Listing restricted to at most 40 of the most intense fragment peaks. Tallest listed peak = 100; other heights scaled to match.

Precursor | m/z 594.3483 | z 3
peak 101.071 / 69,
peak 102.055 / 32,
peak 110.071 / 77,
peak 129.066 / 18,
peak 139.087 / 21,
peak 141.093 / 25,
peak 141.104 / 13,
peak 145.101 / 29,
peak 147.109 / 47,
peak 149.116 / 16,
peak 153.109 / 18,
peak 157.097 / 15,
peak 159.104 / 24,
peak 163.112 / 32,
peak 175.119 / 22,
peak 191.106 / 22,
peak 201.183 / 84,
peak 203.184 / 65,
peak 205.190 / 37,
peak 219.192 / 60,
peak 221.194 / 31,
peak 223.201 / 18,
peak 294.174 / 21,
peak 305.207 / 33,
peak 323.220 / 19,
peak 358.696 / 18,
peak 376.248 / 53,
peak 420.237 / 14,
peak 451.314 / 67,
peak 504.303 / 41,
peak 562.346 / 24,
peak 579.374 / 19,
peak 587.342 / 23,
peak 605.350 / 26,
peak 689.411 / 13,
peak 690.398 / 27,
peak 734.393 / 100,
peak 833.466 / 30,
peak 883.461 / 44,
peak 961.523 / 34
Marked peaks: 451.31 (y1+ +K[+304.2054]); 579.37 (y2+ +Q); 376.25 (b1+ +[+304.2054]-A); 504.30 (b2+ +Q); 605.35 (b3+ +T); 734.39 (b4+ +E); 833.47 (b5+ +V); 961.52 (b6+ +Q); 562.35 (y2-NH3+); 690.40 (y3-NH3+); 587.34 (b3-H2O+); 101.07 (imm. Q); 102.06 (imm. E)
Candidate: [+304.2054]-AQTEVQIQQK[+304.2054] - confident, 99%
PTMs: an iTRAQ 8-plex tag on the N-terminus and an iTRAQ 8-plex tag on K10
Error: -4.1 ppm
Order taken from the database: I7-Q8

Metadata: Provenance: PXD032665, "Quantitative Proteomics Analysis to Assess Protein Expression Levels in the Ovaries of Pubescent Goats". The sample was sourced from Capra hircus. The sample: strain: Anhui white goat; material: ovary; itraq mix: prepubertal and pubertal ovaries. The protease here was trypsin. What were the spectra measured on? Q Exactive HF.